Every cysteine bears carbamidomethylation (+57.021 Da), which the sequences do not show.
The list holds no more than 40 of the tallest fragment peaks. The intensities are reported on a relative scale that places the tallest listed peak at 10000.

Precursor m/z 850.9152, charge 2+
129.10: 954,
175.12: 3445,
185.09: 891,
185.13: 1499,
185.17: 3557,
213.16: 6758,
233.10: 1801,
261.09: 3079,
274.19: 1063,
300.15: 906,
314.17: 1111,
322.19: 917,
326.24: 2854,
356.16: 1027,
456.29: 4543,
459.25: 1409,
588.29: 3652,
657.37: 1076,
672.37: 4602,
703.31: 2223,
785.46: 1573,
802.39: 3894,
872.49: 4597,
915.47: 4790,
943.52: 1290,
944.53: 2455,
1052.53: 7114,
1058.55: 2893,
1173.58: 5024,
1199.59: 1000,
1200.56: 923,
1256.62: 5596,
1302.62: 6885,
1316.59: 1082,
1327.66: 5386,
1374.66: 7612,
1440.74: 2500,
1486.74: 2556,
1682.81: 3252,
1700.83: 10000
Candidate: EMLAGFHLVDEHFR (99%)
Modified residues: none | Monoisotopic mass: 1699.8141 Da | Precursor mass error: +1.0 ppm | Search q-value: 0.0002 | From protein: Glucose-6-phosphate isomerase (pgi, A0ABY3Z9F7) | Residues: 295-308 | Species: Streptomyces rimosus | Measured neutral mass: 1699.816 Da
What each peak is:
| m/z | ion |
|---|---|
| 1700.83 | precursor |
| 1052.53 | y8 |
| 1256.62 | y10 |
| 1327.66 | y11 |
| 915.47 | y7 |
| 802.39 | y6 |
| 588.29 | y4 |
| 175.12 | y1 |
| 261.09 | b2 |
| 1440.74 | y12 |
| 703.31 | y5 |
| 233.10 | a2 |
| 459.25 | y3 |
| 356.16 | b3-H2O |
| 1199.59 | y9 |
| 322.19 | y2 |

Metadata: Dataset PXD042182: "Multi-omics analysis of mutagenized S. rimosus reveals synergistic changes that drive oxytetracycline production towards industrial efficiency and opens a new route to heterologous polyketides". The sample analysed here came from Streptomyces rimosus subsp. rimosus. Sample details: material: cells. Protease used: trypsin. Measurements were performed with Q Exactive HF as the instrument. Note that fragments of known charge are reported as if singly charged.